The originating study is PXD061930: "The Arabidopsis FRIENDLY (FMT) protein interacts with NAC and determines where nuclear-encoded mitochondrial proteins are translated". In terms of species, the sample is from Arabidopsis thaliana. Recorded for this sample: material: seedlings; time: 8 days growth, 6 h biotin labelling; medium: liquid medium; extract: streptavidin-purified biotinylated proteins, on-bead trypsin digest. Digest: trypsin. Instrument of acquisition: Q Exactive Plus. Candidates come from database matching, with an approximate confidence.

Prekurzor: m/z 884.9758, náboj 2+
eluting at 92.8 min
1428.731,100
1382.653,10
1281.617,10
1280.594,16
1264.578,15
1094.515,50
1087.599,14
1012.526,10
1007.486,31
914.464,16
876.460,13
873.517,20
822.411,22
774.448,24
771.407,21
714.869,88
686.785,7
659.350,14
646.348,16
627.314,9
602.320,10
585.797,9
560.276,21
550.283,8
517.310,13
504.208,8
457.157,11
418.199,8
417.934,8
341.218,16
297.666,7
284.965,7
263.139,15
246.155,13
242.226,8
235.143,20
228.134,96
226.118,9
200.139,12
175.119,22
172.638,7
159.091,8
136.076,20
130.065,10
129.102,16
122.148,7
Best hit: INLPEDDVVKETQIR
Confidence: confident
Other candidates: n/a
Chemical formula: C76H129N21O27
Monoisotopic mass: 1767.9367 Da
Error: +0.2 ppm
Share of listed intensity explained: 53%
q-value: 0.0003
Order not fixed by the main ion series: I1-N2, P4-D6, D7-V8, T12-I14
Explained peaks:
m/z 175.119: y(1)
m/z 200.139: a(2)
m/z 228.134: b(2)
m/z 341.218: b(3)
m/z 457.157: internal PEDD
m/z 517.310: y(4)
m/z 550.283: b(5)-NH3
m/z 646.348: y(5)
m/z 714.869: y(12) 2+
m/z 771.407: y(13) 2+
m/z 774.448: y(6)
m/z 873.517: y(7)
m/z 876.460: p-NH3 2+
m/z 1087.599: y(9)
m/z 1428.731: y(12)